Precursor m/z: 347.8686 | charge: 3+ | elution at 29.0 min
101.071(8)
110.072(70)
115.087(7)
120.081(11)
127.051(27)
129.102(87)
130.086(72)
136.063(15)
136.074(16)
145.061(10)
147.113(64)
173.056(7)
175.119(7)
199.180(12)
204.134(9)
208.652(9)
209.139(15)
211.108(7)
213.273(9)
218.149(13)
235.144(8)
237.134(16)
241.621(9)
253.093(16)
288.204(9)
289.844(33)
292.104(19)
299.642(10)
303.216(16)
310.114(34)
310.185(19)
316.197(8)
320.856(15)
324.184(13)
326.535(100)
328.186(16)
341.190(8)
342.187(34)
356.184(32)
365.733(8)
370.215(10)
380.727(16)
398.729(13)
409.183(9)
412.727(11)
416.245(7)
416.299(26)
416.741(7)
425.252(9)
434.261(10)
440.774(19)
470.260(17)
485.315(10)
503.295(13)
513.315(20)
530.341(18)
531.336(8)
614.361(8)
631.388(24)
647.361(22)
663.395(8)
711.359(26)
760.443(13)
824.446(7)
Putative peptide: none found
Measured neutral mass: 1040.584 Da

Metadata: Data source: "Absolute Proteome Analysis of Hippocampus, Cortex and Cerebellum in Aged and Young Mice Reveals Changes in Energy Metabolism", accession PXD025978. The origin of the sample is Mus musculus. The sample: strain: C57BL/10J; extract: SDS lysate, MED FASP LysC and trypsin digest. The proteins had been digested by trypsin. Setup: Q Exactive HF, HCD.